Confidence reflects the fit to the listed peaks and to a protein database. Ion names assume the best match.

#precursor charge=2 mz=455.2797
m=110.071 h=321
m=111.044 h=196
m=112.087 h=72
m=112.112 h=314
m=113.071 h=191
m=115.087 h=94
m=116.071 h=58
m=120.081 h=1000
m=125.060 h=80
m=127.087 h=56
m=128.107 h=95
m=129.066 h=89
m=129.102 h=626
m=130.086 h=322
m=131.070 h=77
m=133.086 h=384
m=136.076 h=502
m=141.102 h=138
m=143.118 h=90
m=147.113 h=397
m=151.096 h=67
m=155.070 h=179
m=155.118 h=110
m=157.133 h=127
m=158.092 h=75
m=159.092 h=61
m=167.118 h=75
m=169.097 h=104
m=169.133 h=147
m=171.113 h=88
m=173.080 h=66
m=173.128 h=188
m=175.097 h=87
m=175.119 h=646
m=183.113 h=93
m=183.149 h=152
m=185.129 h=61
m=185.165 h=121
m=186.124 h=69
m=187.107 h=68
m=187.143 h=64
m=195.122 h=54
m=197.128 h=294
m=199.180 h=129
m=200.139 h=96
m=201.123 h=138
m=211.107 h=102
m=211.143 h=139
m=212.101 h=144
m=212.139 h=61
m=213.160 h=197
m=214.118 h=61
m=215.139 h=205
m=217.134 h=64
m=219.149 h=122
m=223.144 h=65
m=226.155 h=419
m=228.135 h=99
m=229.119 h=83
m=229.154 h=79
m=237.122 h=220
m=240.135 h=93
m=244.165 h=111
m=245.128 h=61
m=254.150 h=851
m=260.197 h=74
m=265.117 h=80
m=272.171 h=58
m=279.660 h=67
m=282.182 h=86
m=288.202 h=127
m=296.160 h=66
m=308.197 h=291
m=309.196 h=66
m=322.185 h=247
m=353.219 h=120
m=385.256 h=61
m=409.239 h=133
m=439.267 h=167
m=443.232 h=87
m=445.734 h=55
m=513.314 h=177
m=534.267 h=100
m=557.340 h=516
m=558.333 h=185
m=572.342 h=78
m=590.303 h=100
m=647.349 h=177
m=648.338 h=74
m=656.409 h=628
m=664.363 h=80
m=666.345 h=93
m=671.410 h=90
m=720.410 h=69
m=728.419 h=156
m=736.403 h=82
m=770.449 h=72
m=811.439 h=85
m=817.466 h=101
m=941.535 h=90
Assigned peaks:
175.119 → y1
557.340 → y5
656.409 → y6
770.449 → y7
254.150 → b2
353.219 → b3
158.092 → y1-NH3
439.267 → y4-NH3
237.122 → b2-NH3
112.112 → a1
226.155 → a2
282.182 → internal-PLA
112.087 → immonium R-NH3
ID: (+26)-LNVTPLAR
Estimated confidence: 0.85
Modifications: an acetaldehyde adduct on the N-terminus; Theoretical neutral mass: 908.5444 Da; Error: +0.5 ppm; Bond coverage: 4 of 7; From protein: Acetyl-CoA acetyltransferase, mitochondrial (ACAT1, P24752); Organism: Homo sapiens; Observed mass: 908.545 Da

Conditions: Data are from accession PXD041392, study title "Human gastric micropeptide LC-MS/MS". The material is from Homo sapiens. Sample details: extract: 3-10 kDa ultrafiltration fraction. Proteolysis was carried out with trypsin. Which instrument and fragmentation? Orbitrap Fusion Lumos and HCD.